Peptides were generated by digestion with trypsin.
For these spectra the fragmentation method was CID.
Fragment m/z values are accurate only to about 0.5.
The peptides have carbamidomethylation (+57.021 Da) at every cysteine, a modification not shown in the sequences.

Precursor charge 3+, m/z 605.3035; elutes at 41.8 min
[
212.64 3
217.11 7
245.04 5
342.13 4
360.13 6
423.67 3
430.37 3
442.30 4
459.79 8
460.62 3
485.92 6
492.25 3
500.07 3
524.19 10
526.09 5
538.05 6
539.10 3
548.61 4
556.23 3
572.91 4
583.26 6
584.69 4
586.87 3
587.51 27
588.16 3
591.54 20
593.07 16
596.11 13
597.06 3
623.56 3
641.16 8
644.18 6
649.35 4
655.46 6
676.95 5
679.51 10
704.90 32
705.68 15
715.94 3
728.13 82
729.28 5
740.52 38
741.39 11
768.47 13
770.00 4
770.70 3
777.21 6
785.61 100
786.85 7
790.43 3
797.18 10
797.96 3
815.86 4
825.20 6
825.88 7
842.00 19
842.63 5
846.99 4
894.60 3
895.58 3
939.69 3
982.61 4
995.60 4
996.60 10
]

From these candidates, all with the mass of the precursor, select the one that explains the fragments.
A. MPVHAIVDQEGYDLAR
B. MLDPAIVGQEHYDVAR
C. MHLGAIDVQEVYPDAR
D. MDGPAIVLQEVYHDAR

The answer is B. b and y ions that find a matching peak: 4 for A, 15 for B, 5 for C and 2 for D.

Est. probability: 0.99
Annotated peaks: 679.51 is y(12)++, 728.13 is y(13)++, 785.61 is y(14)++, 524.19 is y(14)+++, 842.00 is y(15)++, 245.04 is b(2)+, 360.13 is b(3)+, 641.16 is b(6)+, 740.52 is b(7)+, 797.18 is b(8)+, 596.11 is b(11)++, 587.51 is y(10)++ or b(11)-H2O++, 741.39 is b(7)+ 13C